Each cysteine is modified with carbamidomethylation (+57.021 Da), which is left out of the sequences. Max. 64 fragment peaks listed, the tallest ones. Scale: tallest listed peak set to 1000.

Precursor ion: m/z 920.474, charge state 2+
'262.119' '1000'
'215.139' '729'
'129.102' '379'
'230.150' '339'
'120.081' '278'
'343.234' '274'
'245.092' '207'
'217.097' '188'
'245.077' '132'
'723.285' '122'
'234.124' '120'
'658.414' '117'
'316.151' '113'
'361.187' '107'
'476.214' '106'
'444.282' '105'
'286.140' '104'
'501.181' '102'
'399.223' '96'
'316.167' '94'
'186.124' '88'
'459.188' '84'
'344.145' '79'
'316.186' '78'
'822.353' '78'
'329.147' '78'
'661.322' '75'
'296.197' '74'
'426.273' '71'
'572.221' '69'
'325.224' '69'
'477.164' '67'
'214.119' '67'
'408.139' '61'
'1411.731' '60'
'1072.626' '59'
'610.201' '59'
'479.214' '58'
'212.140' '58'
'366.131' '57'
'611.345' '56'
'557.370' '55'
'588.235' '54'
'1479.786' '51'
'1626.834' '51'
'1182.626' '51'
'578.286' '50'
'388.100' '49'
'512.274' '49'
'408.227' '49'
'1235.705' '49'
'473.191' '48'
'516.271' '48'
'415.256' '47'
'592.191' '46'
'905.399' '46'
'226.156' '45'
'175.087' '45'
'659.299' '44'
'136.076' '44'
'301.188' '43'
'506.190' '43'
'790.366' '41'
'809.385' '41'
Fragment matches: 215.139 -> y2 +PV, 343.234 -> y3 +K, 444.282 -> y4 +T, 557.370 -> y5 +L, 658.414 -> y6 +T, 1072.626 -> y10, 262.119 -> b2 +FN, 361.187 -> b3 +V, 476.214 -> b4 +D, 325.224 -> y3-H2O, 426.273 -> y4-H2O, 245.092 -> b2-NH3, 459.188 -> b4-NH3, 588.235 -> b5-NH3, 234.124 -> a2, 186.124 -> int. NV-CO, 212.140 -> int. TK-H2O, 214.119 -> int. NV, 226.156 -> int. KP, 230.150 -> int. TK, 245.077 -> int. DE, 316.151 -> int. SDL, 316.186 -> int. TLT, 329.147 -> int. NVD, 344.145 -> int. VDE, 366.131 -> int. YSD, 408.139 -> int. DEY, 415.256 -> int. VTLT, 479.214 -> int. YSDL, 120.081 -> F immonium, 136.076 -> Y immonium
Match: FNVDEYSDLVTLTKPV (confidence 99%)
Calculated mass: 1838.9302 Da | Protein match: Ras GTPase-activating-like protein IQGAP1 (IQGAP1, P46940) | Species: Homo sapiens | Observed mass: 1838.933 Da

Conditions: Sample organism: Homo sapiens. The sample: clinical group: histologically normal; time: adult; material: monocytes; extract: basic reversed-phase peptide fractionation; method: basic reversed-phase fractionation, LTQ Orbitrap Elite; fraction: 23. The data were collected using HCD fragmentation.